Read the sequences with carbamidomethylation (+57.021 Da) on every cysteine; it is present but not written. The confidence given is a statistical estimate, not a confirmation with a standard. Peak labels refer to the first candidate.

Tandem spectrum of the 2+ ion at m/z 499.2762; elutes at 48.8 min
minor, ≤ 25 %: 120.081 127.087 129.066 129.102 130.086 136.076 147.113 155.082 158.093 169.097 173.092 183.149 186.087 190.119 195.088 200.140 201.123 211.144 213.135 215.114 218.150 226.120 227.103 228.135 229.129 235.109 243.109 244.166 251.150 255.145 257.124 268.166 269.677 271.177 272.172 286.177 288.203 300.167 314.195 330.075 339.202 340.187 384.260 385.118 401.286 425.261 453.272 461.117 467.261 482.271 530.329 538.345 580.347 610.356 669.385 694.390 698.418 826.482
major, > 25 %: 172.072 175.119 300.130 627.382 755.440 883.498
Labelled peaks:
* 175.119 = y1
* 288.203 = y2
* 401.286 = y3
* 530.329 = y4
* 627.382 = y5
* 314.195 = y5²⁺
* 698.418 = y6
* 755.440 = y7
* 826.482 = y8
* 883.498 = y9
* 172.072 = b2
* 243.109 = b3
* 300.130 = b4
* 158.093 = y1-NH3
* 271.177 = y2-NH3
* 384.260 = y3-NH3
* 610.356 = y5-NH3
* 215.114 = a3
* 129.066 = int GA
* 169.097 = int AP
* 186.087 = int GAG
* 226.120 = int GAP
* 227.103 = int PE
* 257.124 = int GAGA
* 340.187 = int PEL
* 453.272 = int PELL
Top hit: (+43.01)-AGAGAPELLR
Probability: 0.99
Formula: C42H72N14O14; Theoretical neutral mass: 996.5352 Da; Precursor mass error: +2.6 ppm; Source protein: Nuclear factor NF-kappa-B p100 subunit (NFKB2, Q00653); Stretches of unproven order: none

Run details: The material is from Homo sapiens. Sample conditions: clinical group: histologically normal; time: adult; material: CD4+ T cells; extract: basic reversed-phase peptide fractionation; method: basic reversed-phase fractionation, LTQ Orbitrap Elite; fraction: 14. Proteolysis was carried out with trypsin. The peptide ions were fragmented by HCD.